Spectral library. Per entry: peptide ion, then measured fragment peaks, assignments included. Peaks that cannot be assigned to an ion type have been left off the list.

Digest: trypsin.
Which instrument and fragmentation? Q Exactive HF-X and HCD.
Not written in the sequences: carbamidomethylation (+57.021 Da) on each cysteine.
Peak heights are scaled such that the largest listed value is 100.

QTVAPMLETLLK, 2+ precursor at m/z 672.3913
101.073	13	a1
102.057	8	Imm-E
129.104	16	y1-H2O
130.088	8	y1-NH3
147.115	26	y1
173.131	10	int. TV-CO
199.183	17	int. LL-CO
201.126	11	int. TV
202.121	9	a2
212.106	23	b2-H2O
227.179	9	int. LL
230.117	22	b2
243.136	8	int. LE
260.200	10	y2
311.175	21	b3-H2O
312.159	30	b3-NH3
329.186	18	b3
382.214	19	b4-H2O
383.198	18	b4-NH3
472.785	38	y8 2+
474.337	10	y4
663.388	49	precursor-H2O 2+
685.369	9	int. PMLETL
716.467	11	y6
830.474	15	y7-NH3
944.560	100	y8
1015.597	31	y9
1114.668	20	y10
Estimated confidence: 0.99